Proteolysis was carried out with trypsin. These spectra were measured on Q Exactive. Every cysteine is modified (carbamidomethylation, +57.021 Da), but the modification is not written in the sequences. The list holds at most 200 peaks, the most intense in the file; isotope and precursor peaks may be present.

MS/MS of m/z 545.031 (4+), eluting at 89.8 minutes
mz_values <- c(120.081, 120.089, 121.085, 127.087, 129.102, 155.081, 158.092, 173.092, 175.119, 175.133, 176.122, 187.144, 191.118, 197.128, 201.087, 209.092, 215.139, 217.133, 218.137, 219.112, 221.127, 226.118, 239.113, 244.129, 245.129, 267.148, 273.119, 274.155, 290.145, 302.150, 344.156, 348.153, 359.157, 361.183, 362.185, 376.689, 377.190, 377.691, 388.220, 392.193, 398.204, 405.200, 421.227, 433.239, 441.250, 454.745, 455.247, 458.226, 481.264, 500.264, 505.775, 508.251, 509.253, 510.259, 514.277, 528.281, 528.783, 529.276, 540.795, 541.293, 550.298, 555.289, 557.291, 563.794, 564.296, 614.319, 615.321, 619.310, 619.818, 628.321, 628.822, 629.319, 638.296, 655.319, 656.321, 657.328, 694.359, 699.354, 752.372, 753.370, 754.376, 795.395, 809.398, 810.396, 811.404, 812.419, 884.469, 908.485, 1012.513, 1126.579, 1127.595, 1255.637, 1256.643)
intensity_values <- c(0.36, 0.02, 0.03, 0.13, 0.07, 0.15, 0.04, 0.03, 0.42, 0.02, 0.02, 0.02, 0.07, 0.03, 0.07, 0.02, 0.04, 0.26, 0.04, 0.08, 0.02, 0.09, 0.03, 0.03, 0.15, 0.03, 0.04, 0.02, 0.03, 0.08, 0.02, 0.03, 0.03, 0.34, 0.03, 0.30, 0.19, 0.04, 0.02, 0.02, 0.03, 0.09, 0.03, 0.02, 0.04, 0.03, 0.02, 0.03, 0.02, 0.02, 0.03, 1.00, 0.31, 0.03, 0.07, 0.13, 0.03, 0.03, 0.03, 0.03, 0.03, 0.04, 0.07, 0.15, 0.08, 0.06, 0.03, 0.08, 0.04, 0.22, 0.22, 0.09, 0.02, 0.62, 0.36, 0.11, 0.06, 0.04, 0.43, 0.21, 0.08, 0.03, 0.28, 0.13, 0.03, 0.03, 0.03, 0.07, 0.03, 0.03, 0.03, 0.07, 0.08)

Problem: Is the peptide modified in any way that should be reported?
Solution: The answer is no.

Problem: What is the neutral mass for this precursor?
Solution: The calculation (m/z − 1.00728) × 4 returns 2176.095 Da.

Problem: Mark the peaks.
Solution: 175.12 is y1 +R, 290.15 is y2 +D, 361.18 is y3 +A, 508.25 is y4 +F, 655.32 is y5 +F, 752.37 is y6 +P, 376.69 is y6^2, 809.40 is y7 +G, 405.20 is y7^2, 244.13 is b2 +DK, 359.16 is b3 +D, 458.23 is b4 +V, 557.29 is b5 +V, 694.36 is b6 +H, 795.40 is b7 +T, 398.20 is b7^2, 908.49 is b8 +L, 454.75 is b8^2, 528.28 is b9^2 +F, 1126.58 is b10 +A, 563.79 is b10^2, 1255.64 is b11 +E, 628.32 is b11^2, 158.09 is y1-NH3, 273.12 is y2-NH3, 344.16 is y3-NH3, 638.30 is y5-NH3, 226.12 is b2-H2O, 555.29 is b10-NH3^2, 619.31 is b11-H2O^2, 127.09 is int(GP-CO), 155.08 is int(GP), 173.09 is int(AE-CO), 187.14 is int(TL-CO), 191.12 is int(FA-CO), 197.13 is int(TL-H2O), 201.09 is int(AE), 215.14 is int(TL), 217.13 is int(PF-CO), 219.11 is int(FA), 239.11 is int(HT), 245.13 is int(PF), 302.15 is int(GPF), 348.15 is int(FAE), 392.19 is int(PFF), 433.24 is int(TLFA), 120.08 is immonium F, 121.09 is immonium F iso1, 176.12 is y1 iso1, 218.14 is int(PF-CO) iso1, 362.19 is y3 iso1, 377.19 is y6^2 iso1, 377.69 is y6^2 iso2, 455.25 is b8^2 iso1, 509.25 is y4 iso1, 510.26 is y4 iso2, 528.78 is b9^2 iso1, 529.28 is b9^2 iso2, 564.30 is b10^2 iso1, 619.82 is b11-H2O^2 iso1, 628.82 is b11^2 iso1, 629.32 is b11^2 iso2, 656.32 is y5 iso1, 657.33 is y5 iso2, 753.37 is y6 iso1, 754.38 is y6 iso2, 810.40 is y7 iso1, 811.40 is y7 iso2, 1127.60 is b10 iso1, 1256.64 is b11 iso1

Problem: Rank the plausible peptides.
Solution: DKDVVHTLFAEIGPFFADR - very high

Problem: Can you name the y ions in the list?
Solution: y1, y2, y3, y4, y5, y6 and y7.

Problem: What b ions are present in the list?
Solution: b2, b3, b4, b5, b6, b7, b8, b9, b10 and b11.

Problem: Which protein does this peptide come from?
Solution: Large ribosomal subunit protein bL17 (rplQ, P9WHD3), residues 72 to 90.